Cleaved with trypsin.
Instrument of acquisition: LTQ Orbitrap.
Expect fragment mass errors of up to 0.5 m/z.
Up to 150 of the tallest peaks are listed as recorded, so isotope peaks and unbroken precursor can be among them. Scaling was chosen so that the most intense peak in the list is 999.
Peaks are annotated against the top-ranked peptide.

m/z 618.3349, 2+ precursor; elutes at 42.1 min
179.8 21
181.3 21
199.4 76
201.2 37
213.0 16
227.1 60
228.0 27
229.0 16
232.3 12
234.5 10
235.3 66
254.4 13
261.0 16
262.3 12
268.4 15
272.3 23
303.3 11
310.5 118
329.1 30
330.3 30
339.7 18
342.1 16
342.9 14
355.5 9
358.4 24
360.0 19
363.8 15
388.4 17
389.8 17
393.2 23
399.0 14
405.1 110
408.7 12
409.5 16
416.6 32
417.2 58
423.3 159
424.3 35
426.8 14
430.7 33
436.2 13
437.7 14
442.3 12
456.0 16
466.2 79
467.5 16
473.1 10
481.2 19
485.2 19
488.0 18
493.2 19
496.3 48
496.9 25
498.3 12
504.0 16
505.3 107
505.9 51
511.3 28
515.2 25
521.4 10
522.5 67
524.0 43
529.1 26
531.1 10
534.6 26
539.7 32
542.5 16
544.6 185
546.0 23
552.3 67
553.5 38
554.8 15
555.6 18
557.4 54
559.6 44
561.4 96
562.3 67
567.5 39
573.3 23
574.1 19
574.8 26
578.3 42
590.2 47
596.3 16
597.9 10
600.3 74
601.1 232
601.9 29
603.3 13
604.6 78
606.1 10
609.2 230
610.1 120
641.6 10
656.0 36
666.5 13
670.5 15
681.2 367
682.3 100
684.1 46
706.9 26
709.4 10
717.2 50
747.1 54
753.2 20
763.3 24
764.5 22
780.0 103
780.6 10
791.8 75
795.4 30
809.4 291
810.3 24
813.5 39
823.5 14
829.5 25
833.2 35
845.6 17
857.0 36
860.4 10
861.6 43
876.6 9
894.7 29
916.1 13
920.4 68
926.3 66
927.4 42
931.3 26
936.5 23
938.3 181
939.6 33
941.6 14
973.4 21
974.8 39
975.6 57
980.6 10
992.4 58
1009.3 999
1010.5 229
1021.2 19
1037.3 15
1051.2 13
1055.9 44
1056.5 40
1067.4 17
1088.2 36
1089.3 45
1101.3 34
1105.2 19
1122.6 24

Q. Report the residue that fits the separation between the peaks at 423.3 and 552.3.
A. They sit 129.0 apart, and that matches glutamate (E) (residue mass 129.0).

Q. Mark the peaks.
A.
ion	m/z
y1 +R(+6)	181.3
y2 +E	310.5
y3 +L	423.3
y4 +E	552.3
y5 +E	681.2
y6 +Q	809.4
y7 +E	938.3
y8 +A	1009.3
y8(2+)	505.3
y9 +L	1122.6
b2 +LL	227.1
b7	813.5
y7-H2O	920.4
y8-NH3	992.4
b7-H2O	795.4
y6(2+) or y3-H2O	405.1
precursor-H2O(2+)	609.2
y3 13C	424.3
y5 13C	682.3
y6 13C	810.3
y8 13C	1010.5

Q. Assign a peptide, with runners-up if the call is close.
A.
1) LLAEQEELER(+6) (0.99)

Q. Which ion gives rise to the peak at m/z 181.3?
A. At m/z 181.3 the ion is y1, which denotes the last residue (R), charge 1+.

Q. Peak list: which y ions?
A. y1, y2, y3, y4, y5, y6, y7, y8 and y9.

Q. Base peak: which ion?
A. What appears at m/z 1009.3 is y8, namely the last 8 residues (AEQEELER), charge 1+.

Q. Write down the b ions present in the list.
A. b2 and b7.